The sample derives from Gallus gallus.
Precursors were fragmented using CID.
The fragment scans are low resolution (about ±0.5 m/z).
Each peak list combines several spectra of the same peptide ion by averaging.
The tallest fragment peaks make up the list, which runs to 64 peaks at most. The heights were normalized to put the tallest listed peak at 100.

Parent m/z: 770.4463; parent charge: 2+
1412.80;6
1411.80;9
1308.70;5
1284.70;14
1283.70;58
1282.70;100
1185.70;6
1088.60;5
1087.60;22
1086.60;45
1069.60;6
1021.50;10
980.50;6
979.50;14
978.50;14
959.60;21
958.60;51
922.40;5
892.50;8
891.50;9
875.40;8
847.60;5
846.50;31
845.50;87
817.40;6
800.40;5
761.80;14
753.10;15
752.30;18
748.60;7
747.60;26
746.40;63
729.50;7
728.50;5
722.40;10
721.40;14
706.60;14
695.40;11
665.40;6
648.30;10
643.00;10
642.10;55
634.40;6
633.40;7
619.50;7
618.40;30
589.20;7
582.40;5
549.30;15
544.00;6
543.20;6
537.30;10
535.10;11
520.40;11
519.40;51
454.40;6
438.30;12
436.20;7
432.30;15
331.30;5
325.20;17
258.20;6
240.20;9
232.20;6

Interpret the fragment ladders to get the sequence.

Neutral mass 1538.878 Da (precursor m/z 770.4463, 2+).

From the C-terminus, the y series, with water plus one proton (19.018) as its origin:
y2 232.20: +213.18 = a mass that would fit G + R, or N + V
y3 331.30: +99.10 = V
y4 432.30: +101.00 = T
y5 519.40: +87.10 = S
y6 618.40: +99.00 = V
y7 746.40: +128.00 = K/Q
y8 845.50: +99.10 = V
y9 958.60: +113.10 = L/I
y10 1086.60: +128.00 = K/Q
y11 1185.70: +99.10 = V
y12 1282.70: +97.00 = P
y13 1411.80: +129.10 = E
End of the y ladder to MH+: 128.09 = K/Q

The b-ion series, read from the N-terminus, with a start of 1.007 (one proton):
b2 258.20: +257.19 = a mass that would fit A + W, or E + K/Q, or R + T
b4 454.40: +196.20 = a mass that would fit P + V
b5 582.40: +128.00 = K/Q
b6 695.40: +113.00 = L/I
b(n) 1021.50: +326.10 = possibly Y + Y
b(n) 1308.70: +287.20 = a mass that would fit M + R, or T + W
From the last b ion to the whole peptide (MH+ - H2O): 213.17 = a mass that would fit G + R, or N + V

Putting the steps together: (K/Q)EPV(K/Q)LV(K/Q)VSTV[213.18 Da]. This is not a full sequence. L stands for leucine or isoleucine, which have the same mass.

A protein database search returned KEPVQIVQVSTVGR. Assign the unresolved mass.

GR weighs 213.123, for the gap of 213.18.
Whole peptide: calculated 1538.878 Da, measured 1538.878.

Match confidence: firm
Fragment annotation: y2 = 232.20 | y3 = 331.30 | y4 = 432.30 | y5 = 519.40 | y6 = 618.40 | y7 = 746.40 | y8 = 845.50 | y9 = 958.60 | y10 = 1086.60 | y10^2 = 544.00 | y11 = 1185.70 | y12 = 1282.70 | y12^2 = 642.10 | y13 = 1411.80 | y13^2 = 706.60 | b2 = 258.20 | b4 = 454.40 | b5 = 582.40 | b6 = 695.40 | b9 = 1021.50 | b12 = 1308.70 | y7-H2O = 728.50 | y7-NH3 = 729.50 | y10-NH3 = 1069.60 | b2-H2O = 240.20 | b4-H2O = 436.20 | precursor-H2O^2 = 761.80 | y5 iso1 = 520.40 | y6 iso1 = 619.50 | y7 iso1 = 747.60 | y8 iso1 = 846.50 | y9 iso1 = 959.60 | y10 iso1 = 1087.60 | y12 iso1 = 1283.70 | y13 iso1 = 1412.80